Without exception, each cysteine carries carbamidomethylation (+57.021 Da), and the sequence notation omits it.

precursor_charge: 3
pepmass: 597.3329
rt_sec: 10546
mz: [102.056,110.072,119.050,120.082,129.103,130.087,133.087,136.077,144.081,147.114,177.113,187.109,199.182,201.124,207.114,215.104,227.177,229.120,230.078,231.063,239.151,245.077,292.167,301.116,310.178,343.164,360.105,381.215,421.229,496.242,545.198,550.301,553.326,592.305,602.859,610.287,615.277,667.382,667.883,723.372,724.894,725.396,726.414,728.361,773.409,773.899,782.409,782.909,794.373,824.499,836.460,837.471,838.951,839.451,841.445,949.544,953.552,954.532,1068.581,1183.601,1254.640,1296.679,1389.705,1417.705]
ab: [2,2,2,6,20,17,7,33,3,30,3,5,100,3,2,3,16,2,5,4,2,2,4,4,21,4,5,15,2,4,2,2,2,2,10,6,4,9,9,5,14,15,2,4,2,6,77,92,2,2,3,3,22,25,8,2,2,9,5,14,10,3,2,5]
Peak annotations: y1 +K 147.114; y2 +Y 310.178; y3 +A 381.215; y4 +D 496.242; y5 +N 610.287; y6 +I 723.372; y7 +L 836.460; y8 +I 949.544; y9++ +R 553.326; y10++ +V 602.859; y11++ +E 667.382; y12++ +D 724.894; y13++ +D 782.409; y14++ +I 838.951; b2 +LI 227.177; b7 841.445; b7++ 421.229; b8 +I 954.532; y1-H2O 129.103; y1-NH3 130.087; y2-H2O 292.167; y13-H2O++ 773.409; y13-NH3++ 773.899; a2 199.182; ID-CO internal 201.124; ID internal 229.120; ND internal 230.078; DD internal 231.063; DE internal 245.077; NDA internal 301.116; IND internal 343.164; DDE internal 360.105; imm(E) 102.056; imm(Y) 136.077; y11++ 13C 667.883; y12++ 13C 725.396; y13++ 13C 782.909; y7 13C 837.471; y14++ 13C 839.451
Peptide call: LIDDEVRILINDAYK 0.99
Modified residues: none
Elemental formula: C80H132N20O26
Calculated monoisotopic mass: 1788.9622 Da
Mass error: +8.2 ppm
Share of listed intensity explained: 86%
Source protein: Mitochondrial inner membrane m-AAA protease component AFG3L2 (AFG3L2, Q9Y4W6)
Location: 696-710
Organism: Homo sapiens
Observed mass: 1788.977 Da
Order not fixed by the main ion series: none

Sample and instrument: This one is from Homo sapiens. Experimental condition: method: Q Exactive, LC-MS/MS. Proteins were subjected to digestion with trypsin. Fragmentation was carried out by HCD.